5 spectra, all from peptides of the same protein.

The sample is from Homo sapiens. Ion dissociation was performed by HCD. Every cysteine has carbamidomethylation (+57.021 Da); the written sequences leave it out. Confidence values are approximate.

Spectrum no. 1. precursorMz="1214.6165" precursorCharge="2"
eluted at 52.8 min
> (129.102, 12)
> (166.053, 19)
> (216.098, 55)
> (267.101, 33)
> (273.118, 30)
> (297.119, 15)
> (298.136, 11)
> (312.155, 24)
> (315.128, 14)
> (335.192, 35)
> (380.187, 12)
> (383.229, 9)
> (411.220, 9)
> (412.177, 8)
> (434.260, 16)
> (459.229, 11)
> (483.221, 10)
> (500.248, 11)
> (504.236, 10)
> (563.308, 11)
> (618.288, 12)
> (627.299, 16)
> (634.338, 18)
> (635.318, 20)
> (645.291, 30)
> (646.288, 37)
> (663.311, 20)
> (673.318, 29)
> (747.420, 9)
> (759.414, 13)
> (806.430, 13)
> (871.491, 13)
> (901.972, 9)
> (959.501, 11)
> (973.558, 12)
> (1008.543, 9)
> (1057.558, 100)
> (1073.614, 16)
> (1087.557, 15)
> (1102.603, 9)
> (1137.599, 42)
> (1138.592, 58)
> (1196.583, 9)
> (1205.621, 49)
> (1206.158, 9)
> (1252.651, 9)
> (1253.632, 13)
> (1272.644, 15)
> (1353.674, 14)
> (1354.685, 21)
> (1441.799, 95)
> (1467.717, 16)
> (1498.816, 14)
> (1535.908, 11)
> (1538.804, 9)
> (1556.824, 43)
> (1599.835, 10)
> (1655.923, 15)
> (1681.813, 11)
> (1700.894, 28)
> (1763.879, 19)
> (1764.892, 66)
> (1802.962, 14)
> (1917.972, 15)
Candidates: {"EGQPVDFVDPNKQNLIAEVSTK": "very high, 99%"}
Annotation: 129.102: y1-18 | 297.119: b3-18 | 312.155: internal PVD | 315.128: b3 | 335.192: y3 | 412.177: b4 | 434.260: y4 | 563.308: y5 | 634.338: y6 | 673.318: internal PVDFVD | 747.420: y7 | 901.972: y16(2+) | 959.501: y17(2+) | 1057.558: y19(2+) | 1102.603: y10 | 1205.621: precursor-18(2+) | 1441.799: y13 | 1538.804: y14-18 | 1556.824: y14 | 1655.923: y15 | 1681.813: b15 | 1802.962: y16 | 1917.972: y17

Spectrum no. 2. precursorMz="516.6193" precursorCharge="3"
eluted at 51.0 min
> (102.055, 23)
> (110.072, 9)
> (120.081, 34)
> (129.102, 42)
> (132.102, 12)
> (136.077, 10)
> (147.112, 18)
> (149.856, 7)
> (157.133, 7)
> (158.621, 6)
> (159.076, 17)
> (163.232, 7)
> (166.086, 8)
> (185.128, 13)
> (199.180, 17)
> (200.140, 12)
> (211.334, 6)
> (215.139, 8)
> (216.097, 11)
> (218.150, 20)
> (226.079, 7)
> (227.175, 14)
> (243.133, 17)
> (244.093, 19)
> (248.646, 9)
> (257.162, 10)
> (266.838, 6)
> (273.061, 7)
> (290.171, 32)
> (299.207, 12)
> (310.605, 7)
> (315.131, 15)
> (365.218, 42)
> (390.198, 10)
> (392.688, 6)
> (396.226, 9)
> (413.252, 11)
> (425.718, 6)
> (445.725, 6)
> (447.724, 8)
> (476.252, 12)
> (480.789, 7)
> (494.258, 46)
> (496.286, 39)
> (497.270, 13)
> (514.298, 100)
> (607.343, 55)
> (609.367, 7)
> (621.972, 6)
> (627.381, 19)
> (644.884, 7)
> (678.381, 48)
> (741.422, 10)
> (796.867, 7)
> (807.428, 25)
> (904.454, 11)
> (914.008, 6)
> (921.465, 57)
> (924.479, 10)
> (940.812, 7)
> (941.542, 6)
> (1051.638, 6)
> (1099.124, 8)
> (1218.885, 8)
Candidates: {"KAVNTLNEALEFAK": "very high, 99%"}
Annotation: 102.055: imm(E) | 120.081: imm(F) | 129.102: y1-18 | 147.112: y1 | 157.133: internal AL-28 | 185.128: internal AL | 200.140: b2 | 215.139: internal TL | 216.097: internal NT | 218.150: y2 | 243.133: internal LE | 244.093: internal NE | 248.646: b5-18(2+) | 299.207: b3 | 315.131: internal NEA | 365.218: y3 | 396.226: b4-17 | 413.252: b4 | 476.252: y4-18 | 494.258: y4 | 496.286: b5-18 | 497.270: b5-17 | 514.298: b5 | 607.343: y5 | 609.367: b6-18 | 627.381: b6 | 678.381: y6 | 741.422: b7 | 807.428: y7 | 921.465: y8 | 924.479: b9-17

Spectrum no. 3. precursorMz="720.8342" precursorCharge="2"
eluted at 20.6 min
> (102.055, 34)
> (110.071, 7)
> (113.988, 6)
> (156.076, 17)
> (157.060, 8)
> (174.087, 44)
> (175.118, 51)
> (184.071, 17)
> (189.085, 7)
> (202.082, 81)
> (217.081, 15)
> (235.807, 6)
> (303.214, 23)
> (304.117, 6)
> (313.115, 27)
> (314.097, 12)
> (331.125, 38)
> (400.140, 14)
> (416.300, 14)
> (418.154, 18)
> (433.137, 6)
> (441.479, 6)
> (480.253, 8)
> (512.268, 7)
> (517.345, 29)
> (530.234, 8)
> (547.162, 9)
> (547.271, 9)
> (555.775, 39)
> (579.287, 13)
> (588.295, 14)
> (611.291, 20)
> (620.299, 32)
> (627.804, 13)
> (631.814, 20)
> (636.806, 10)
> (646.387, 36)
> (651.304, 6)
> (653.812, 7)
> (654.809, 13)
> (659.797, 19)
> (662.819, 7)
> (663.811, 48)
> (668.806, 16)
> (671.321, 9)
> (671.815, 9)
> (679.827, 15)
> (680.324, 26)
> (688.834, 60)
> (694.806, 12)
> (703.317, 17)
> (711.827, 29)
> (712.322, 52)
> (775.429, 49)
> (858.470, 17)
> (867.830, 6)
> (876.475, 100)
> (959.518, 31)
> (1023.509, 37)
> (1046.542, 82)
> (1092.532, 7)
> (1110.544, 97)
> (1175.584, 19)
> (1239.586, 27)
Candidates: {"NSESM(+15.99)TEETLKR": "very high, 99%"}
Annotation: 102.055: imm(E) | 174.087: a2 | 175.118: y1 | 184.071: b2-18 | 189.085: internal SE-28 | 202.082: b2 | 217.081: internal SE | 303.214: y2 | 313.115: b3-18 | 314.097: b3-17 | 331.125: b3 | 400.140: b4-18 | 416.300: y3 | 418.154: b4 | 517.345: y4 | 555.775: y9(2+) | 588.295: y10-64(2+) | 611.291: y10-18(2+) | 620.299: y10(2+) | 631.814: y11-64(2+) | 646.387: y5 | 654.809: y11-18(2+) | 663.811: y11(2+) | 688.834: precursor-64(2+) | 711.827: precursor-18(2+) | 712.322: precursor-17(2+) | 775.429: y6 | 858.470: y7-18 | 876.475: y7 | 959.518: y8-64 | 1023.509: y8 | 1046.542: y9-64 | 1092.532: y9-18 | 1110.544: y9 | 1175.584: y10-64 | 1239.586: y10

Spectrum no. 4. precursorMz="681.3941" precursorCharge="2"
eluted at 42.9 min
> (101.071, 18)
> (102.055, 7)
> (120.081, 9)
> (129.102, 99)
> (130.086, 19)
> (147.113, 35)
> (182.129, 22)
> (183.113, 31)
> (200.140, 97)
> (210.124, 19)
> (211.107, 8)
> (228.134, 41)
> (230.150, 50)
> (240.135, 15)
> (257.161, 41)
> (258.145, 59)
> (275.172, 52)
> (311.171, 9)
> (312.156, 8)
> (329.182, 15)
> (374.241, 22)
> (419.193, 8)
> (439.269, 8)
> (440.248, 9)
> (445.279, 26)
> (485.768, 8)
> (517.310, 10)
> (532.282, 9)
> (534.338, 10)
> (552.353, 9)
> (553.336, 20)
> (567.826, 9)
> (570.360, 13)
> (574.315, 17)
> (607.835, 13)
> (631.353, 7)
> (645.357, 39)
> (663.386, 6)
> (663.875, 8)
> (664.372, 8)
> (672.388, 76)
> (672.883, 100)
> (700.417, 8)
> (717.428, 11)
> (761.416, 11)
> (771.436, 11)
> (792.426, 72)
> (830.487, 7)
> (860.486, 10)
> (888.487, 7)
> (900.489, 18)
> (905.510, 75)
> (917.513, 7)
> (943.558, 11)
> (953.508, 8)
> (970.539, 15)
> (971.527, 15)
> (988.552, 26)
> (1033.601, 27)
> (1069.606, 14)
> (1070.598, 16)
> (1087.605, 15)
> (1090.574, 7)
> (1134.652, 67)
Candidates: {"QVTKLFAEAVQK": "very high, 99%"}
Annotation: 101.071: a1 | 102.055: imm(E) | 120.081: imm(F) | 129.102: y1-18 | 130.086: y1-17 | 147.113: y1 | 200.140: a2 | 210.124: b2-18 | 211.107: b2-17 | 228.134: b2 | 230.150: internal TK | 257.161: y2-18 | 258.145: y2-17 | 275.172: y2 | 311.171: b3-18 | 312.156: b3-17 | 329.182: b3 | 374.241: y3 | 419.193: internal FAEA | 439.269: b4-18 | 440.248: b4-17 | 445.279: y4 | 485.768: b9-18(2+) | 517.310: y9(2+) | 552.353: b5-18 | 553.336: b5-17 | 567.826: y10(2+) | 570.360: b5 | 574.315: y5 | 645.357: y6 | 672.388: precursor-18(2+) | 672.883: precursor-17(2+) | 717.428: b6 | 771.436: b7-17 | 792.426: y7 | 888.487: y8-17 | 900.489: b8-17 | 905.510: y8 | 917.513: b8 | 970.539: b9-18 | 971.527: b9-17 | 988.552: b9 | 1033.601: y9 | 1069.606: b10-18 | 1070.598: b10-17 | 1087.605: b10 | 1134.652: y10

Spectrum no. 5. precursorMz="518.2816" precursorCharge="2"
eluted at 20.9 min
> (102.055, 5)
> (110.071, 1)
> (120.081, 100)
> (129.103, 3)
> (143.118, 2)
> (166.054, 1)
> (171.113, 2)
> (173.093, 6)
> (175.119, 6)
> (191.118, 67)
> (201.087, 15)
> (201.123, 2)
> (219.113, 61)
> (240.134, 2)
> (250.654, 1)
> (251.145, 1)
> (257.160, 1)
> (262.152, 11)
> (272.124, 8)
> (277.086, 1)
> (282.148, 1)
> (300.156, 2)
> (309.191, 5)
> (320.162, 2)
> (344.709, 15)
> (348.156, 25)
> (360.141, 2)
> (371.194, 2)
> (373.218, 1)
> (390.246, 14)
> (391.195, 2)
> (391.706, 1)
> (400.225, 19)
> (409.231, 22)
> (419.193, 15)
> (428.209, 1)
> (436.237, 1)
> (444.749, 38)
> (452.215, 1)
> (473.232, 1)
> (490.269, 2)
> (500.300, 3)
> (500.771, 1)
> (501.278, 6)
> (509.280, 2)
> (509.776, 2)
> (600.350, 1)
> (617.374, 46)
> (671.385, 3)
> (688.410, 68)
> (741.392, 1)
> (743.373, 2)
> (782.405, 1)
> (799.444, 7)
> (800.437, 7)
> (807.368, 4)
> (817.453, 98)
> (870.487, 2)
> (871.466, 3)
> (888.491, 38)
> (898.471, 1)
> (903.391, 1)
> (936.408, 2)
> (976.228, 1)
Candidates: {"FAEAVQKSR": "very high, 99%"}
Annotation: 102.055: imm(E) | 120.081: imm(F) | 143.118: internal AV-28 | 171.113: internal AV | 173.093: internal AE-28 | 175.119: y1 | 191.118: a2 | 201.087: internal AE | 219.113: b2 | 250.654: y4-18(2+) | 251.145: y4-17(2+) | 257.160: internal QK | 262.152: y2 | 272.124: internal AEA | 300.156: internal EAV | 309.191: y5(2+) | 320.162: a3 | 344.709: y6(2+) | 348.156: b3 | 371.194: internal AEAV | 373.218: y3-17 | 390.246: y3 | 391.195: a4 | 400.225: y7-18(2+) | 409.231: y7(2+) | 419.193: b4 | 436.237: y8-17(2+) | 444.749: y8(2+) | 500.300: y4-18 | 501.278: y4-17 | 509.280: precursor-18(2+) | 509.776: precursor-17(2+) | 600.350: y5-17 | 617.374: y5 | 671.385: y6-17 | 688.410: y6 | 799.444: y7-18 | 817.453: y7 | 870.487: y8-18 | 871.466: y8-17 | 888.491: y8

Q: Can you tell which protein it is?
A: Carbamoyl-phosphate synthase [ammonia], mitochondrial (CPS1, P31327).

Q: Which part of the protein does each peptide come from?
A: EGQPVDFVDPNKQNLIAEVSTK (186-207), NSESMTEETLKR (895-906), KAVNTLNEALEFAK (1107-1120), QVTKLFAEAVQK (1468-1479), FAEAVQKSR (1473-1481).

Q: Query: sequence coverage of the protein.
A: 4% of the sequence (62 out of 1500 residues).